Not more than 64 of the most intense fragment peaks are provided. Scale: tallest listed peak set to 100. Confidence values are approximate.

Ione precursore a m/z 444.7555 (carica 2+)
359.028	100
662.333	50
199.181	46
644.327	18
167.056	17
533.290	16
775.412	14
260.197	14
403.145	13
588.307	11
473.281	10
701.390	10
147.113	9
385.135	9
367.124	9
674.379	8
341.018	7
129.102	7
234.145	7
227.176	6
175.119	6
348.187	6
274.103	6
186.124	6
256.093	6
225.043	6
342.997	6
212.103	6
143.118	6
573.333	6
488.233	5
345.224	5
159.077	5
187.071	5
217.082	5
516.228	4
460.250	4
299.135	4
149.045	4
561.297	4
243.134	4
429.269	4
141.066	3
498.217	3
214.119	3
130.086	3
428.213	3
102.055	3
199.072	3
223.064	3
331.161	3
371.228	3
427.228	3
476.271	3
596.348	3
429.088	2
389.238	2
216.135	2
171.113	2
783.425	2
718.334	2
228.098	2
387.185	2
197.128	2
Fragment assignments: {"102.06": "E immonium", "129.10": "y1-H2O", "130.09": "y1-NH3", "147.11": "y1", "199.18": "a2", "227.18": "b2", "256.09": "int. EGS-H2O", "260.20": "y2", "274.10": "int. EGS", "371.23": "y3-H2O", "387.19": "int. IEGS", "389.24": "y3", "403.15": "int. EGSE", "476.27": "y4", "533.29": "y5", "644.33": "y6-H2O", "662.33": "y6", "775.41": "y7"}
Peptide call: LIEGSEIK, confident, 99%
Modified residues: none; Elemental formula: C39H69N9O14; Mass error: +0.1 ppm; Matched intensity: 40%; Bond coverage: 7 of 7; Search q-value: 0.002; Order not shown by the fragments: none

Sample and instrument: Sample conditions: organism: Cuerna striata; material: spermatostyles (pooled from several males); extract: SDS-PAGE gel slice, in-gel tryptic digest; fraction: gel slice 2. The enzyme used for digestion was trypsin. Tandem mass spectra were obtained on Orbitrap Fusion Lumos.